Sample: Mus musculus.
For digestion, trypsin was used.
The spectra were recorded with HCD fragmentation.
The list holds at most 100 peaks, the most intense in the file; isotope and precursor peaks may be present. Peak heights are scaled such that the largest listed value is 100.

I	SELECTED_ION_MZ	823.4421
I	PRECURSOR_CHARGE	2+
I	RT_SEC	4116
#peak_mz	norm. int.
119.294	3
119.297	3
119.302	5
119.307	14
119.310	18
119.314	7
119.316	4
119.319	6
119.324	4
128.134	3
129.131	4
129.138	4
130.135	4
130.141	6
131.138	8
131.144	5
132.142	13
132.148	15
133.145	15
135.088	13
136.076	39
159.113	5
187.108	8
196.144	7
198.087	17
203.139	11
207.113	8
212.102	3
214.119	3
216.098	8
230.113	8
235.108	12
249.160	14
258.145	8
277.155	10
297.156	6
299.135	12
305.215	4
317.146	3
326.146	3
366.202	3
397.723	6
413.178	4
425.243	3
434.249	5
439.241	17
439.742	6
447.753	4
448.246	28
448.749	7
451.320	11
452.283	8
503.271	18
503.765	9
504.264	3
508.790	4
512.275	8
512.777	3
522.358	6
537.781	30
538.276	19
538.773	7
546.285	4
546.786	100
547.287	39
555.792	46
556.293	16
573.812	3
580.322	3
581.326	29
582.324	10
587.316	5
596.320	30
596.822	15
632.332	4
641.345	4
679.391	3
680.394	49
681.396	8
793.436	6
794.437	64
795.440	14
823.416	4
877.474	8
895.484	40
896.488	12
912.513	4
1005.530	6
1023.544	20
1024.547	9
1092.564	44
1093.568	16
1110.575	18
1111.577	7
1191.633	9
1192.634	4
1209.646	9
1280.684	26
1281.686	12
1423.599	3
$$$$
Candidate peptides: {"[+304.2071]-FEVNTQSVAYLA": "99%"}
Calculated monoisotopic mass: 1644.8684 Da
Mass error: +0.8 ppm
Share of listed intensity explained: 46%
Bond coverage: 10 of 11
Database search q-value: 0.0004
Protein: Neurofibromin (Nf1, Q04690)
Taxon: Mus musculus
Precursor neutral mass: 1644.870 Da
Specificity: one end was not made by the enzyme
Order not fixed by the main ion series: L11-A12
Fragment matches: 128.134 -> tag reporter, 129.131 -> tag reporter, 129.138 -> tag reporter, 130.135 -> tag reporter, 130.141 -> tag reporter, 131.138 -> tag reporter, 131.144 -> tag reporter, 132.142 -> tag reporter, 132.148 -> tag reporter, 133.145 -> tag reporter, 136.076 -> immonium Y, 203.139 -> y2, 258.145 -> internal-SVA, 299.135 -> internal-TQS-H2O, 305.215 -> cleaved tag, 317.146 -> internal-TQS, 366.202 -> y3, 452.283 -> b1, 581.326 -> b2, 582.324 -> b2+i, 680.394 -> b3, 681.396 -> b3+i, 794.437 -> b4, 795.440 -> b4+i, 877.474 -> b5-H2O, 895.484 -> b5, 896.488 -> b5+i, 1005.530 -> b6-H2O, 1023.544 -> b6, 1024.547 -> b6+i, 1092.564 -> b7-H2O, 1093.568 -> b7-H2O+i, 1110.575 -> b7, 1111.577 -> b7+i, 1191.633 -> b8-H2O, 1192.634 -> b8-H2O+i, 1209.646 -> b8, 1280.684 -> b9, 1281.686 -> b9+i